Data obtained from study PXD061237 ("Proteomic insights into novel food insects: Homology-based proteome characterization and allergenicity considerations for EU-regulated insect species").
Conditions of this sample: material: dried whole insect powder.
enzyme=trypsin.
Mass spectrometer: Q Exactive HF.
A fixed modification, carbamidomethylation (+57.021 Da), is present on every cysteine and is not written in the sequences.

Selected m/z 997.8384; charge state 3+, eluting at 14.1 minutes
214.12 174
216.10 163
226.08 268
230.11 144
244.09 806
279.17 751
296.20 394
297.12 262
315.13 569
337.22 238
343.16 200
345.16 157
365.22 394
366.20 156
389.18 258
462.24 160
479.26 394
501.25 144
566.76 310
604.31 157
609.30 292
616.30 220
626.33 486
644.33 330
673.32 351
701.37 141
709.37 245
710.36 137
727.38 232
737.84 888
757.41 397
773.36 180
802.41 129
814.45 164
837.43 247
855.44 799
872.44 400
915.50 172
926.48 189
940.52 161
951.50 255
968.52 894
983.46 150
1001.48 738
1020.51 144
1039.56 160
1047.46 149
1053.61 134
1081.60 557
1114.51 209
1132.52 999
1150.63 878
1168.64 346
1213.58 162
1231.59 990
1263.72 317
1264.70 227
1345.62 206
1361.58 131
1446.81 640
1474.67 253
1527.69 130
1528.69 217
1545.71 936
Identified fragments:
214.12  internal VN
216.10  internal NE-CO
226.08  internal NE-H2O
230.11  internal TQ
244.09  internal NE
279.17  y2
297.12  internal NEA-H2O
315.13  internal NEA
343.16  internal VNE
345.16  internal MVN
365.22  internal PGPI
366.20  y3
479.26  internal PGPIN
501.25  b9^2
566.76  b10^2
616.30  b11^2
626.33  internal PGPINF
644.33  b6
673.32  b12^2
737.84  b13^2
757.41  b7
773.36  b14^2
872.44  b8
983.46  b9-H2O
1001.48  b9
1114.51  b10-H2O
1132.52  b10
1213.58  b11-H2O
1231.59  b11
1345.62  b12
1446.81  y13
1474.67  b13
1527.69  b14-H2O
1528.69  b14-NH3
1545.71  b14
Plausible peptides:
1. LASDKELDEMVNEAPGPINFTQLLSLF (90%)
Intensity explained: 62% | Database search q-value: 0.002 | Source protein: Myosin regulatory light chain (A0A9E7YWL6) | Cleavage: one end was not made by the enzyme